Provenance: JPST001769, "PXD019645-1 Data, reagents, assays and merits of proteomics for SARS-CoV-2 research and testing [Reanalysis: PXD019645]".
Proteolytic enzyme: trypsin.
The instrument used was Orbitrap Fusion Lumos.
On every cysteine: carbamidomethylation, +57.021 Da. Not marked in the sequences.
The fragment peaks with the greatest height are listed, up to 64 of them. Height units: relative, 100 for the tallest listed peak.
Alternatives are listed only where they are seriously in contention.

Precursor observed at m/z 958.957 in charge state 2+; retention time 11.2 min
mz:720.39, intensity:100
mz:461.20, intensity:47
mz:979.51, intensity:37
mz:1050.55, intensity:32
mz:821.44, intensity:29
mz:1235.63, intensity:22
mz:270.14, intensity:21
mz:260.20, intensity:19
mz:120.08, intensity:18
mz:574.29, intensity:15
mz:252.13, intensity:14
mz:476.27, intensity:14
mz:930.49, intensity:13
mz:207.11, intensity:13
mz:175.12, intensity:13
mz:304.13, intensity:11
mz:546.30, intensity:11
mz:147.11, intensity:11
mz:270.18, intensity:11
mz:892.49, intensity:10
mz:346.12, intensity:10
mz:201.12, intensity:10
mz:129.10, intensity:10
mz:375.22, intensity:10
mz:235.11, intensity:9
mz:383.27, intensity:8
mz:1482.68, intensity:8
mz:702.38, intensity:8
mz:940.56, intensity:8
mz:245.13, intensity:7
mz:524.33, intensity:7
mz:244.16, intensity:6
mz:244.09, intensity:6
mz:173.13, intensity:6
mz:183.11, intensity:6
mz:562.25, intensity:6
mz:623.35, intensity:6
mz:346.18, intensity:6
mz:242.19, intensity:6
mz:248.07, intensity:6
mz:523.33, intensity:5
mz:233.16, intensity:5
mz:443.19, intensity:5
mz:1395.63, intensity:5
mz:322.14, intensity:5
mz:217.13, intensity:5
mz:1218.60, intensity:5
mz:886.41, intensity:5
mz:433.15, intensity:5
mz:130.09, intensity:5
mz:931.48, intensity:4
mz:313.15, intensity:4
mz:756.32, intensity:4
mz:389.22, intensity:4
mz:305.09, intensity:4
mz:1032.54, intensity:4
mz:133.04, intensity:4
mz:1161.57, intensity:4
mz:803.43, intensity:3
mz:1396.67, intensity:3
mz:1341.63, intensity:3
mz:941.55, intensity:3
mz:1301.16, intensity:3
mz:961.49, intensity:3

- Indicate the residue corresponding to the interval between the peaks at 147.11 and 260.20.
  The separation is 113.09, consistent with leucine or isoleucine (L/I) at residue mass 113.08.

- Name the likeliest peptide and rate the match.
  * LSSFSCGQASATPFTDIK, probability 0.99

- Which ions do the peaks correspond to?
  immonium F (120.08), y1-H2O (129.10), y1-NH3 (130.09), immonium C(cam) (133.04), y1 (147.11), a2 (173.13), b2-H2O (183.11), b2 (201.12), internal SF-CO (207.11), internal PF-CO (217.13), internal SF (235.11), y2-H2O (242.19), internal PF (245.13), internal SC (248.07), y2 (260.20), b3-H2O (270.14), internal SCG (305.09), internal CGQ (346.12), internal TPF (346.18), y3 (375.22), internal SCGQ (433.15), internal PFTD (461.20), y4 (476.27), internal PFTDI (574.29), y5 (623.35), y6-H2O (702.38), y6 (720.39), y7-H2O (803.43), y7 (821.44), y8 (892.49), y9-H2O (961.49), y9 (979.51), y10-H2O (1032.54), y10 (1050.55), y11-NH3 (1161.57), y12-NH3 (1218.60), y12 (1235.63), y14 (1482.68)

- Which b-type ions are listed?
  b2.

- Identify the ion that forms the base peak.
  At m/z 720.39 the ion is y6, which denotes the last 6 residues (PFTDIK), charge 1+.